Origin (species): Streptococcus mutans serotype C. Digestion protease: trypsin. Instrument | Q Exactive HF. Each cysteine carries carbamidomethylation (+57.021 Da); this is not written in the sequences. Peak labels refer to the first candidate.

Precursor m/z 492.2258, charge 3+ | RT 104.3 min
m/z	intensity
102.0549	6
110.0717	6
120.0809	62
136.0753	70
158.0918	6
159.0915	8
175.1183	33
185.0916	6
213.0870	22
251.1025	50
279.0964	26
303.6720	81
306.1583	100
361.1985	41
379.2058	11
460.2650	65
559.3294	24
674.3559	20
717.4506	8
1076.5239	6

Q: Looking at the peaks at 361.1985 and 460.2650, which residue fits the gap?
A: The gap is 99.0665, which matches valine (V), residue mass 99.0684.

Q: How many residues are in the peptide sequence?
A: 11 residues in total.

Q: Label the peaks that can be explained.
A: 120.0809 is F immonium, 136.0753 is Y immonium, 158.0918 is y1-NH3, 159.0915 is W immonium, 175.1183 is y1, 185.0916 is internal-PD-CO, 213.0870 is internal-PD, 251.1025 is a2, 279.0964 is b2, 361.1985 is y2, 460.2650 is y3, 559.3294 is y4, 674.3559 is y5

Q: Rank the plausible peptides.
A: DYFPDYDVVWR
Certainty: 99%
Lower-ranked matches: -

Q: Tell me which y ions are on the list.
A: y1, y2, y3, y4 and y5.

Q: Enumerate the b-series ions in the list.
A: b2.

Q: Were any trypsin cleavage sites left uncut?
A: None were missed.

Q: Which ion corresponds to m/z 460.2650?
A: The peak at m/z 460.2650 is assigned to y3, which represents the last 3 residues (VWR), charge 1+.